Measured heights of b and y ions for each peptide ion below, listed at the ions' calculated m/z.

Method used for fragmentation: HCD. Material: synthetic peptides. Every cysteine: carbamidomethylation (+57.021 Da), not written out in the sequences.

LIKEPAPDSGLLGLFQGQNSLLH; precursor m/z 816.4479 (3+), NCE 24
```text
ion 1866.97: 3 y18
ion 1679.94: 5 b16
ion 1551.88: 39 b15
ion 1496.82: 5 y14
ion 1439.80: 12 y13
ion 1404.81: 114 b14
ion 1326.72: 117 y12
ion 1291.73: 128 b13
ion 1234.70: 134 b12
ion 1213.63: 495 y11
ion 1167.63: 5 y22++
ion 1156.61: 135 y10
ion 1146.63: 19 b22++
ion 1121.62: 240 b11
ion 1111.08: 68 y21++
ion 1090.09: 20 b21++
ion 1047.04: 26 y20++
ion 1043.53: 755 y9
ion 1033.55: 44 b20++
ion 1008.54: 176 b10
ion 990.03: 44 b19++
ion 982.52: 108 y19++
ion 951.51: 20 b9
ion 933.99: 29 y18++
ion 933.01: 45 b18++
ion 898.47: 161 y17++
ion 896.46: 478 y8
ion 868.98: 56 b17++
ion 864.48: 33 b8
ion 840.47: 254 b16++
ion 792.43: 18 y15++
ion 776.44: 215 b15++
ion 768.40: 999 y7
ion 748.91: 19 y14++
ion 720.40: 82 y13++
ion 711.38: 109 y6
ion 702.91: 373 b14++
ion 663.86: 249 y12++
ion 652.40: 190 b6
ion 646.37: 418 b13++
ion 617.86: 231 b12++
ion 607.32: 131 y11++
ion 583.32: 219 y5
ion 581.37: 10 b5
ion 578.81: 104 y10++
ion 561.31: 293 b11++
ion 522.27: 349 y9++
ion 504.77: 109 b10++
ion 484.31: 174 b4
ion 476.26: 5 b9++
ion 469.28: 127 y4
ion 448.73: 136 y8++
ion 432.74: 4 b8++
ion 384.70: 3 y7++
ion 382.24: 79 y3
ion 356.19: 8 y6++
ion 355.27: 54 b3
ion 269.16: 89 y2
ion 227.18: 77 b2
ion 156.08: 154 y1
```

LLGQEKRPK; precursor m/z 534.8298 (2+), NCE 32
```text
ion 842.48: 554 y7
ion 657.40: 205 y5
ion 478.29: 821 y8++
ion 421.75: 999 y7++
ion 244.17: 204 y2
ion 227.18: 275 b2
ion 147.11: 508 y1
```

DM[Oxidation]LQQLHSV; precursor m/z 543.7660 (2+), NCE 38
```text
ion 824.46: 143 y7
ion 711.38: 101 y6
ion 583.32: 90 y5
ion 504.21: 18 b4
ion 455.26: 124 y4
ion 376.15: 101 b3
ion 356.19: 21 y6++
ion 342.18: 746 y3
ion 263.07: 999 b2
ion 205.12: 149 y2
ion 118.09: 44 y1
```

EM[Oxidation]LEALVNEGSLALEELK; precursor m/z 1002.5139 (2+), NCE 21
```text
ion 1615.79: 83 b15
ion 1614.86: 68 y15
ion 1485.82: 243 y14
ion 1414.78: 300 y13
ion 1373.66: 50 b13
ion 1301.69: 551 y12
ion 1202.63: 999 y11
ion 1088.58: 202 y10
ion 1045.49: 158 b9
ion 959.54: 364 y9
ion 916.44: 55 b8
ion 902.52: 142 y8
ion 864.47: 62 y16++
ion 815.49: 58 y7
ion 802.40: 489 b7
ion 703.33: 363 b6
ion 702.40: 216 y6
ion 631.37: 161 y5
ion 590.25: 247 b5
ion 519.21: 180 b4
ion 518.28: 245 y4
ion 390.17: 145 b3
ion 389.24: 155 y3
ion 277.09: 121 b2
ion 260.20: 98 y2
ion 147.11: 81 y1
```

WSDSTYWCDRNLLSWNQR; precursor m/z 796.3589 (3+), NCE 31
```text
ion 1101.00: 999 y17++
ion 1057.48: 921 y16++
ion 1030.54: 81 y8
ion 999.97: 664 y15++
ion 956.45: 290 y14++
ion 916.50: 43 y7
ion 905.93: 612 y13++
ion 824.39: 796 y12++
ion 803.42: 150 y6
ion 731.35: 314 y11++
ion 690.33: 377 y5
ion 651.34: 83 y10++
ion 603.30: 124 y4
ion 593.83: 361 y9++
ion 417.22: 79 y3
ion 303.18: 41 y2
ion 274.12: 95 b2
ion 175.12: 150 y1
```

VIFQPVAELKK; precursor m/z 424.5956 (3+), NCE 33
```text
ion 1059.62: 9 y9
ion 912.55: 16 y8
ion 784.49: 999 y7
ion 687.44: 82 y6
ion 588.37: 424 y5
ion 585.34: 28 b5
ion 530.31: 17 y9++
ion 517.33: 93 y4
ion 488.29: 113 b4
ion 456.78: 5 y8++
ion 392.75: 223 y7++
ion 388.29: 137 y3
ion 360.23: 43 b3
ion 344.22: 7 y6++
ion 294.69: 22 y5++
ion 275.21: 134 y2
ion 213.16: 267 b2
ion 147.11: 89 y1
```